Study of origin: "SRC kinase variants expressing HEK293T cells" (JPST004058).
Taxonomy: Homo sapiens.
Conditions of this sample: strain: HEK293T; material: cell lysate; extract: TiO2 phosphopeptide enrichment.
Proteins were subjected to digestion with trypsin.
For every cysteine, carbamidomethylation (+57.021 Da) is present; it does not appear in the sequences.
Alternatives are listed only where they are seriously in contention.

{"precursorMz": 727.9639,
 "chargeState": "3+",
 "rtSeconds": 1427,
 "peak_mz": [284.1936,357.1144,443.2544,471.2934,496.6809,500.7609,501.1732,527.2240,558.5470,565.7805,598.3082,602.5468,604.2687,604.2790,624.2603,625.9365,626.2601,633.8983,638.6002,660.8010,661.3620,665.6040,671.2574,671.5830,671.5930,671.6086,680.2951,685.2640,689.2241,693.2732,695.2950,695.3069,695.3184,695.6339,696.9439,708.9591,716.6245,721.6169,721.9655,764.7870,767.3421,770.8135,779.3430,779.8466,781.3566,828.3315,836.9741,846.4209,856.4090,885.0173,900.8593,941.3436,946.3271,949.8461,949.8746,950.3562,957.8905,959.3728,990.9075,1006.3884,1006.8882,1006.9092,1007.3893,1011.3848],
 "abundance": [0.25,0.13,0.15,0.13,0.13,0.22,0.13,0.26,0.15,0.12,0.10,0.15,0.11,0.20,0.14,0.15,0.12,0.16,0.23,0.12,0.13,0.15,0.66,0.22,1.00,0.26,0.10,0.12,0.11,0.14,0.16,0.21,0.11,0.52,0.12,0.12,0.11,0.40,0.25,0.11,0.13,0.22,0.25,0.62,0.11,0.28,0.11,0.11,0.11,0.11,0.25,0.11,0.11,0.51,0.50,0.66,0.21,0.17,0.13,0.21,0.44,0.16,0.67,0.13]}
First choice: GLLY[Phospho]DS[Phospho]DEEDEERPARK (0.90)
Molecular formula: C84H134N24O40P2; Calculated monoisotopic mass: 2180.8664 Da; Intensity explained: 46%; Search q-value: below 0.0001; Stretches of unproven order: S6-E9, E11-K17
Fragment ions:
* 284.1936 = b3
* 443.2544 = y7 2+
* 500.7609 = y8 2+
* 527.2240 = b4
* 671.2574 = y15 3+
* 671.5930 = y15 3+ isotope
* 695.3069 = prec-H3PO4 3+
* 708.9591 = y16 3+
* 721.9655 = prec-H2O 3+
* 770.8135 = y12 2+
* 779.3430 = y13-H3PO4 2+
* 828.3315 = y13 2+
* 900.8593 = y14-H3PO4 2+
* 941.3436 = y14-NH3 2+
* 949.8461 = y14 2+
* 950.3562 = y14 2+ isotope
* 1006.3884 = y15 2+
* 1006.8882 = y15 2+ isotope
* 1007.3893 = y15 2+ 2nd isotope